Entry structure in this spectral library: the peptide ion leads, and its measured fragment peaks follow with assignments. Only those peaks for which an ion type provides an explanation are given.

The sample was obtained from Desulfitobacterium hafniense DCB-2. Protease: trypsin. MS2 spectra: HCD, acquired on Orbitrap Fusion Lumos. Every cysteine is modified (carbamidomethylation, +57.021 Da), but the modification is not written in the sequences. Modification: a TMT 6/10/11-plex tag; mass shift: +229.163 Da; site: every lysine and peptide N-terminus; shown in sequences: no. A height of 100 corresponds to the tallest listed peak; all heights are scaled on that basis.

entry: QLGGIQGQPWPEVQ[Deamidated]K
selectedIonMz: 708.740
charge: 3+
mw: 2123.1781
mz: [101.072,159.093,186.089,199.109,227.104,230.172,256.146,284.141,314.148,326.174,330.236,358.232,376.279,415.748,471.317,505.322,528.339,585.360,604.391,670.449,698.444,715.425,733.434,826.504,830.487,883.525,983.590,1011.584,1016.568,1113.619,1114.624]
intensity: [6,11,7,10,12,19,35,19,4,3,3,18,22,8,10,21,12,56,27,16,39,4,10,16,100,14,15,40,5,9,9]
label: ["Q immonium","W immonium","QG internal","PE-CO internal","PE internal","intact tag","PW-CO internal","PW internal","QGQ internal","PEV internal","a1","b1","y1","y5++","b2","y2","b3","b4","y3","a5","b5","y4-H2O","y4","b6","y5","b7","a8","b8","y6","y7","y7 M+1"]
Estimated probability: 0.99